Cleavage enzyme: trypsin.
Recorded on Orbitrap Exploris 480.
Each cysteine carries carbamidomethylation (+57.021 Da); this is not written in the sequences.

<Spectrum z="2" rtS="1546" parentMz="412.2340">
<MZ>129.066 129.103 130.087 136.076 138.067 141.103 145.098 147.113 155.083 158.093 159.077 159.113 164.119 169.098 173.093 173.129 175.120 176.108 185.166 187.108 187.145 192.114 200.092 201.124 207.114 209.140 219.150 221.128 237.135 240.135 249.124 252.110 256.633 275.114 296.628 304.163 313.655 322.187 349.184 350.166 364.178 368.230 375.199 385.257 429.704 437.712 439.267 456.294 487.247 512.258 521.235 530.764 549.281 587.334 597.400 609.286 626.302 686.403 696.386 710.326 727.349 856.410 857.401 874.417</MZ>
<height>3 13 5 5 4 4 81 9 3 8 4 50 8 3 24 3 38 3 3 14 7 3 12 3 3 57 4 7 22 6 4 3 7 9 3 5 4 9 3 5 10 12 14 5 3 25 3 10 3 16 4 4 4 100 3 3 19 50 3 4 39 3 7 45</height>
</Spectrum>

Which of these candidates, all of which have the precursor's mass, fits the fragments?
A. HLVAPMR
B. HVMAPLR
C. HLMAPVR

B, sequence HVMAPLR. Number of matched b and y ions: 2 for A, 6 for B and 2 for C.

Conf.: almost certain, 99%
Interpreted peaks:
587.334  y5
209.140  a2
686.403  y6
175.120  y1
237.135  b2
368.230  y3-NH3
456.294  y4
158.093  y1-NH3
350.166  b3-H2O
385.257  y3
439.267  y4-NH3